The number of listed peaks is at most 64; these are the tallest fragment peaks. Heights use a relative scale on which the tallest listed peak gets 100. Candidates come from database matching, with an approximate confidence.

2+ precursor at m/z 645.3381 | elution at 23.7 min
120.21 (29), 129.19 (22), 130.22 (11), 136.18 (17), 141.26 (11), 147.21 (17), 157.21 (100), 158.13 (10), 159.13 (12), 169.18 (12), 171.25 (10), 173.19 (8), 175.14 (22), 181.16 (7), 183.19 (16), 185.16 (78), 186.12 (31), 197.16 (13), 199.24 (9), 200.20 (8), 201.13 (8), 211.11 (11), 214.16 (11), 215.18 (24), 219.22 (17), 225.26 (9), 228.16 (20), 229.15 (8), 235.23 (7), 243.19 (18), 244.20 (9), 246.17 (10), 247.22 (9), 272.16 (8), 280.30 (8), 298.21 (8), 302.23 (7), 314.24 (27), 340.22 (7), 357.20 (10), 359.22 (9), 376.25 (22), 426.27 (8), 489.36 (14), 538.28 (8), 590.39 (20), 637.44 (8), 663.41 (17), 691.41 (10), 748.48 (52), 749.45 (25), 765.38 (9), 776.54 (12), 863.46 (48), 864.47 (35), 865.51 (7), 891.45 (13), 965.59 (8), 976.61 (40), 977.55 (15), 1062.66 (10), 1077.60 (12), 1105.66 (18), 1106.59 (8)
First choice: ALELDGTTISNR
P(correct): 99%
Chemical formula: C53H92N16O21
Cleavages seen: 9 of 11
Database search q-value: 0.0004
Neutral mass: 1288.662 Da
Peptide ends: one end was not made by the enzyme
Residues whose order the peaks leave open: A1-L2, S10-N11
What each peak is:
a2: 157.21
y1: 175.14
b2: 185.16
y2-NH3: 272.16
b3: 314.24
y3-NH3: 359.22
y3: 376.25
y4: 489.36
y5: 590.39
y6: 691.41
y7: 748.48
y7 iso1: 749.45
y8: 863.46
y9: 976.61
y9 iso1: 977.55
y10: 1105.66
y10 iso1: 1106.59

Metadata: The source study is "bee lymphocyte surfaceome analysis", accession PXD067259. organism=Apis mellifera. The sample: material: hemocytes; extract: cell-surface tryptic shaving peptides. The protein sample was treated with trypsin for digestion. Acquisition details: instrument Orbitrap Exploris 240, fragmentation HCD. Expect fragment mass errors of up to 0.5 m/z.